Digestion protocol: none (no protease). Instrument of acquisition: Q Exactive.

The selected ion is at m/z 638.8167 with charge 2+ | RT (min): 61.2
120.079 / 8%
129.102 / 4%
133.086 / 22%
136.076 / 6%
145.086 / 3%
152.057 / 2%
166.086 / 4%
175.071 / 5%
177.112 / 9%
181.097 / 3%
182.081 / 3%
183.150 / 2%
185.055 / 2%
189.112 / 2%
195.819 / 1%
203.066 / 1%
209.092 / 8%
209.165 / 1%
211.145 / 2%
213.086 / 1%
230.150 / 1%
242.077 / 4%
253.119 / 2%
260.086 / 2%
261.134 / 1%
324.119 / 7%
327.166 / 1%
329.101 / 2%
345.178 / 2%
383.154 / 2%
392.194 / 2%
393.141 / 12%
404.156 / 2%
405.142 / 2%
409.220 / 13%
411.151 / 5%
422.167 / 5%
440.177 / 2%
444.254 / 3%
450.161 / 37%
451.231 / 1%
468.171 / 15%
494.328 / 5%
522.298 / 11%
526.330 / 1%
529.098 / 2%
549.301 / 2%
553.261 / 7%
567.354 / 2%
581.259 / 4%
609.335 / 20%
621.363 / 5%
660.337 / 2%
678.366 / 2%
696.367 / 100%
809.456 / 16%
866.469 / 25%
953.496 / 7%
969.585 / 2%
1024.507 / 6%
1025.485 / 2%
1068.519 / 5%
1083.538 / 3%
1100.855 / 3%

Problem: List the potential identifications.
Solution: (-17.03)-QPDSGISSIRSF (confidence 99%)

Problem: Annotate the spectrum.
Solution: 166.086 -> y1 +F, 253.119 -> y2 +S, 409.220 -> y3 +R, 522.298 -> y4 +I, 609.335 -> y5 +S, 696.367 -> y6 +S, 809.456 -> y7 +I, 866.469 -> y8 +G, 953.496 -> y9 +S, 1068.519 -> y10 +D, 209.092 -> b2 +(-17.03)-QP, 324.119 -> b3 +D, 411.151 -> b4 +S, 468.171 -> b5 +G, 581.259 -> b6 +I, 1024.507 -> b10, 392.194 -> y3-NH3, 393.141 -> b4-H2O, 450.161 -> b5-H2O, 181.097 -> a2, 383.154 -> a4, 440.177 -> a5, 553.261 -> a6, 175.071 -> internal-SS, 185.055 -> internal-DS-H2O, 203.066 -> internal-DS, 213.086 -> internal-PD, 242.077 -> internal-DSG-H2O, 260.086 -> internal-DSG, 345.178 -> internal-SGIS, 444.254 -> internal-SSIR, 120.079 -> imm(F)

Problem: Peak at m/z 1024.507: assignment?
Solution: m/z 1024.507 represents b10, namely the first 10 residues (QPDSGISSIR), charge 1+.

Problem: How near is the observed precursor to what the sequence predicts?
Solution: The m/z calculates to 638.8120, so the error is +7.3 ppm.

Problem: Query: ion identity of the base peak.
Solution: The annotation at m/z 696.367 is y6, which stands for the last 6 residues (SSIRSF), charge 1+.